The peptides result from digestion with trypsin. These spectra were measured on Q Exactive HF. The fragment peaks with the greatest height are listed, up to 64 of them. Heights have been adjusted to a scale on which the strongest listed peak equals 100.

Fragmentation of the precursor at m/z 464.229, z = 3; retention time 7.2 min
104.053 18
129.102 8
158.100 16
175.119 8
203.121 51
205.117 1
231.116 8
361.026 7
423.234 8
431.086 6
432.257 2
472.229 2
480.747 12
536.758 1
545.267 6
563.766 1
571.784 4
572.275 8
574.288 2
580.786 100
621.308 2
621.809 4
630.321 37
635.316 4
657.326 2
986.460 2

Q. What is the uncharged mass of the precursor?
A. Mass (neutral) 1389.665 Da, computed as (m/z − 1.00728) × 3.

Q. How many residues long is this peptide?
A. Its length is 11 residues.

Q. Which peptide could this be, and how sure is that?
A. MVAEDRQEKER
Confidence: very high

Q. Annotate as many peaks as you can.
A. 104.053 = immonium M; 175.119 = y1; 203.121 = a2; 231.116 = b2; 423.234 = y6^2; 432.257 = y3; 472.229 = y7-NH3^2; 480.747 = y7^2; 536.758 = y8-NH3^2; 545.267 = y8^2; 571.784 = y9-H2O^2; 572.275 = y9-NH3^2; 580.786 = y9^2; 621.809 = y10-NH3^2; 630.321 = y10^2

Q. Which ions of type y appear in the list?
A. y1, y3, y6, y7, y8, y9 and y10.

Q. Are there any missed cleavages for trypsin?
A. The chain stayed uncut after R6 and K9, which makes 2.